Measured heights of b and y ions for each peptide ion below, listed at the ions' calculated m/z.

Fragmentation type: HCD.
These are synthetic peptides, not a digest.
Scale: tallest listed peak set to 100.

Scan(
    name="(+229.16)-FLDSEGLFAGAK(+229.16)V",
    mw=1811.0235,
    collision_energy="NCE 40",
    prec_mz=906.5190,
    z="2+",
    ms2=[
    (377.239,80,"b1"),
    (475.344,30,"y2"),
    (490.323,26,"b2"),
    (546.381,17,"y3"),
    (603.403,42,"y4"),
    (605.350,100,"b3"),
    (674.440,39,"y5"),
    (692.382,15,"b4"),
    (821.424,16,"b5"),
    (821.508,17,"y6"),
    (878.446,55,"b6"),
    (934.592,7,"y7"),
    (991.530,39,"b7"),
    (1138.598,16,"b8"),
    (1207.688,16,"y10"),
    (1209.635,9,"b9"),
    (1266.657,10,"b10"),
    (1322.715,6,"y11"),
    (1337.694,5,"b11")
]
)

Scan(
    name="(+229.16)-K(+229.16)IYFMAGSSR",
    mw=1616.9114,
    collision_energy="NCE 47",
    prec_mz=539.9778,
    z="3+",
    ms2=[
    (136.073,38,"imm Y"),
    (175.119,100,"y1"),
    (262.151,8,"y2"),
    (294.218,48,"b1(2+)"),
    (349.183,4,"y3"),
    (350.760,27,"b2(2+)"),
    (406.204,12,"y4"),
    (432.291,51,"b3(2+)"),
    (477.242,18,"y5"),
    (505.826,34,"b4(2+)"),
    (571.346,12,"b5(2+)"),
    (587.428,18,"b1"),
    (608.282,12,"y6"),
    (700.512,4,"b2"),
    (755.350,14,"y7"),
    (863.576,5,"b3"),
    (918.414,9,"y8"),
    (1031.498,5,"y9")
]
)

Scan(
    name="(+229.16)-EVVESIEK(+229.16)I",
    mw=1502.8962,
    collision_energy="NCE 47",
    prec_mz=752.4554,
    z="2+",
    ms2=[
    (359.213,100,"b1"),
    (458.281,56,"b2"),
    (489.360,15,"y2"),
    (557.350,24,"b3"),
    (618.402,9,"y3"),
    (686.392,28,"b4"),
    (731.486,3,"y4"),
    (773.424,18,"b5"),
    (818.518,4,"y5"),
    (886.508,3,"b6"),
    (947.561,3,"y6"),
    (1015.551,3,"b7"),
    (1046.630,1,"y7")
]
)

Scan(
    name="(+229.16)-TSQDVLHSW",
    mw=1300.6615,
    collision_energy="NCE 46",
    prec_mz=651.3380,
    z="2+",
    ms2=[
    (205.097,2,"y1"),
    (292.129,1,"y2"),
    (331.218,5,"b1"),
    (418.250,5,"b2"),
    (546.308,7,"b3"),
    (661.335,100,"b4"),
    (760.404,20,"b5"),
    (873.488,5,"b6")
]
)

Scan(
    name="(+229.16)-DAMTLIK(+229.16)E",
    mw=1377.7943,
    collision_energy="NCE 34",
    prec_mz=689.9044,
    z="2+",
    ms2=[
    (345.197,77,"b1"),
    (416.234,50,"b2"),
    (505.318,68,"y2"),
    (547.275,53,"b3"),
    (616.378,100,"b7(2+)"),
    (618.402,44,"y3"),
    (648.322,48,"b4"),
    (731.486,31,"y4"),
    (761.406,69,"b5"),
    (832.534,44,"y5"),
    (874.491,56,"b6"),
    (963.575,28,"y6"),
    (1034.612,43,"y7")
]
)

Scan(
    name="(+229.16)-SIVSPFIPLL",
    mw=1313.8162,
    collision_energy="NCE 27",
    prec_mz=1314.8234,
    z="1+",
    ms2=[
    (317.202,2,"b1"),
    (342.239,9,"y3"),
    (430.286,8,"b2"),
    (455.323,1,"y4"),
    (529.355,18,"b3"),
    (616.387,32,"b4"),
    (699.444,6,"y6"),
    (786.476,2,"y7"),
    (860.508,35,"b6"),
    (973.592,100,"b7"),
    (1070.645,2,"b8"),
    (1183.729,7,"b9")
]
)

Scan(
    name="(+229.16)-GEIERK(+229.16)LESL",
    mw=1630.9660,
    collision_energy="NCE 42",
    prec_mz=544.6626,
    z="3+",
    ms2=[
    (132.102,26,"y1"),
    (219.134,38,"y2"),
    (287.192,15,"b1"),
    (407.735,21,"b5(2+)"),
    (416.234,100,"b2"),
    (487.813,31,"y6(2+)"),
    (529.318,75,"b3"),
    (552.335,19,"y7(2+)"),
    (608.877,25,"y8(2+)"),
    (658.361,41,"b4"),
    (673.398,16,"y9(2+)"),
    (814.462,14,"b5"),
    (818.518,14,"y5")
]
)

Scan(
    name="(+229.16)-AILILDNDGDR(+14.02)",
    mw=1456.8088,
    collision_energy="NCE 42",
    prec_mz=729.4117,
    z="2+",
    ms2=[
    (189.135,91,"y1"),
    (301.207,91,"b1"),
    (304.162,3,"y2"),
    (361.183,100,"y3"),
    (414.291,68,"b2"),
    (476.210,5,"y4"),
    (527.375,68,"b3"),
    (590.253,33,"y5"),
    (640.460,28,"b4"),
    (705.280,5,"y6"),
    (753.544,4,"b5"),
    (818.364,6,"y7"),
    (868.570,7,"b6"),
    (931.448,5,"y8"),
    (982.613,1,"b7"),
    (1044.532,5,"y9"),
    (1097.640,2,"b8"),
    (1157.616,3,"y10")
]
)

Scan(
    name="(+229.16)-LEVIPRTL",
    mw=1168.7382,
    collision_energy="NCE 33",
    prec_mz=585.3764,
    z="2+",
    ms2=[
    (132.102,5,"y1"),
    (233.150,21,"y2"),
    (343.254,48,"b1"),
    (389.251,2,"y3"),
    (469.305,89,"b6(2+)"),
    (472.297,50,"b2"),
    (486.303,29,"y4"),
    (519.829,27,"b7(2+)"),
    (571.365,68,"b3"),
    (599.388,14,"y5"),
    (684.449,100,"b4"),
    (698.456,32,"y6"),
    (827.499,32,"y7")
]
)

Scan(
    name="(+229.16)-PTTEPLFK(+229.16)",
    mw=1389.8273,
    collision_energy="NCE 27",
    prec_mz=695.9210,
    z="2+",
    ms2=[
    (327.223,2,"b1"),
    (376.276,37,"y1"),
    (428.271,19,"b2"),
    (523.344,18,"y2"),
    (529.318,18,"b3"),
    (636.428,3,"y3"),
    (658.361,88,"b4"),
    (733.481,100,"y4"),
    (755.414,2,"b5"),
    (862.524,11,"y5"),
    (868.498,7,"b6"),
    (963.571,8,"y6"),
    (1015.566,7,"b7"),
    (1064.619,4,"y7")
]
)